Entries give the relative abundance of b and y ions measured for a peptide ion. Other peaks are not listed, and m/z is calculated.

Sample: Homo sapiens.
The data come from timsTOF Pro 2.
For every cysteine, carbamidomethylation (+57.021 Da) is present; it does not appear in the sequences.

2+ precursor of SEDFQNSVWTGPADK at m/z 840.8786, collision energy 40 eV
* mass=588.299;height=100.0 y6
* mass=774.378;height=89.8 y7
* mass=873.446;height=80.7 y8
* mass=607.236;height=61.4 b5
* mass=721.279;height=60.2 b6
* mass=1074.521;height=60.2 y10
* mass=808.311;height=59.1 b7
* mass=960.479;height=25.0 y9

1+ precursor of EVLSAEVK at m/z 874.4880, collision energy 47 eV
* mass=375.224;height=100.0 y3
* mass=500.271;height=89.7 b5
* mass=429.234;height=85.8 b4
* mass=246.181;height=84.2 y2
* mass=629.314;height=78.8 b6
* mass=728.383;height=36.2 b7
* mass=342.202;height=28.3 b3
* mass=446.261;height=28.3 y4

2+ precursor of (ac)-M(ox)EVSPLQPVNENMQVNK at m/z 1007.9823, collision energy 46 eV
* mass=1172.573;height=100.0 y10
* mass=505.196;height=97.9 b4
* mass=418.164;height=71.0 b3
* mass=843.392;height=67.6 b7
* mass=488.283;height=66.2 y4
* mass=602.249;height=61.4 b5
* mass=319.096;height=60.7 b2
* mass=976.452;height=55.2 y8
* mass=619.323;height=48.3 y5
* mass=360.224;height=43.5 y3
* mass=1300.631;height=41.4 y11
* mass=1510.768;height=35.9 y13
* mass=862.409;height=35.2 y7
* mass=715.333;height=31.7 b6
* mass=1282.598;height=31.7 b11
* mass=733.366;height=29.0 y6
* mass=1413.715;height=17.9 y12
* mass=1597.800;height=14.5 y14

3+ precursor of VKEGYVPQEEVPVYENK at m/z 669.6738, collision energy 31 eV
* mass=749.383;height=100.0 y6
* mass=666.328;height=90.2 y11++
* mass=375.195;height=36.7 y6++
* mass=580.285;height=33.4 b10++
* mass=676.366;height=32.4 b6
* mass=715.862;height=32.4 y12++
* mass=553.262;height=28.4 y4
* mass=1106.536;height=24.9 y9
* mass=1159.563;height=24.9 b10
* mass=848.451;height=23.7 y7
* mass=451.243;height=19.3 b8++
* mass=629.819;height=19.1 b11++
* mass=773.419;height=17.6 b7
* mass=515.764;height=17.0 b9++
* mass=678.346;height=15.6 b12++
* mass=652.330;height=15.4 y5
* mass=1030.520;height=13.7 b9
* mass=390.198;height=13.1 y3
* mass=977.494;height=12.7 y8
* mass=901.478;height=10.4 b8
* mass=1258.631;height=10.2 b11
* mass=577.298;height=8.9 b5
* mass=1331.648;height=1.9 y11

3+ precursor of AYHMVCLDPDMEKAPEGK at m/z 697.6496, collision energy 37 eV
* mass=551.266;height=100.0 y10++
* mass=758.404;height=76.4 y7
* mass=501.267;height=75.8 y5
* mass=794.871;height=68.3 y14++
* mass=601.752;height=67.2 b10++
* mass=860.391;height=55.9 y15++
* mass=762.306;height=53.8 b6
* mass=889.445;height=52.1 y8
* mass=372.167;height=51.1 b3
* mass=381.657;height=47.9 b6++
* mass=629.362;height=46.2 y6
* mass=745.337;height=40.3 y13++
* mass=944.407;height=39.8 b16++
* mass=503.207;height=38.7 b4
* mass=602.276;height=37.6 b5
* mass=1004.472;height=35.5 y9
* mass=831.360;height=34.9 b14++
* mass=252.107;height=33.9 b4++
* mass=430.230;height=30.6 y4
* mass=990.417;height=22.6 b8
* mass=1101.525;height=22.6 y10
* mass=665.321;height=20.4 y12++
* mass=1216.551;height=20.4 y11

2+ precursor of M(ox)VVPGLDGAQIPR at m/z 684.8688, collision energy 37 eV
* mass=1023.558;height=100.0 y10
* mass=756.400;height=48.2 y7
* mass=346.180;height=30.6 b3
* mass=641.373;height=29.6 y6
* mass=584.352;height=16.8 y5
* mass=613.338;height=15.5 b6
* mass=247.111;height=13.6 b2
* mass=385.256;height=13.3 y3
* mass=272.172;height=12.6 y2
* mass=926.505;height=12.0 y9
* mass=984.482;height=11.2 b10
* mass=1221.695;height=9.3 y12
* mass=869.484;height=8.6 y8
* mass=1122.627;height=7.8 y11

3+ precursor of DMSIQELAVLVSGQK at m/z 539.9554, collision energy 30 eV
* mass=631.377;height=100.0 y6
* mass=801.483;height=60.3 y8
* mass=247.075;height=44.0 b2
* mass=730.446;height=40.9 y7
* mass=518.293;height=38.5 y5
* mass=334.107;height=36.9 b3
* mass=1043.609;height=34.9 y10
* mass=888.413;height=34.1 b8
* mass=914.567;height=33.7 y9
* mass=575.249;height=31.0 b5
* mass=332.193;height=30.2 y3
* mass=817.376;height=28.6 b7
* mass=447.191;height=20.6 b4
* mass=987.482;height=20.6 b9
* mass=704.292;height=19.8 b6
* mass=419.225;height=9.5 y4
* mass=1171.668;height=6.3 y11

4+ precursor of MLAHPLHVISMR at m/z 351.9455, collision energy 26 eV
* mass=605.344;height=100.0 y5
* mass=952.540;height=32.2 y8
* mass=550.281;height=31.2 b5
* mass=506.276;height=30.7 y4
* mass=855.487;height=27.7 y7
* mass=393.191;height=21.8 y3
* mass=742.403;height=20.3 y6

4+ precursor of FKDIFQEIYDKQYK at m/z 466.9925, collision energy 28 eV
* mass=391.198;height=100.0 b3
* mass=438.235;height=96.6 y3
* mass=844.420;height=87.2 y6
* mass=276.171;height=83.1 b2
* mass=479.256;height=81.7 y7++
* mass=681.340;height=79.1 y10++
* mass=607.806;height=74.3 y9++
* mass=566.330;height=65.5 y4
* mass=543.777;height=60.2 y8++
* mass=651.350;height=54.1 b5
* mass=504.282;height=48.7 b4
* mass=681.357;height=39.9 y5
* mass=957.504;height=30.4 y7

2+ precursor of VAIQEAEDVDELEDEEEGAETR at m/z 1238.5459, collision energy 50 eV
* mass=955.473;height=100.0 b9
* mass=412.255;height=91.2 b4
* mass=1620.687;height=80.4 y14
* mass=920.396;height=69.6 y8
* mass=405.209;height=37.3 y3
* mass=1199.543;height=37.3 b11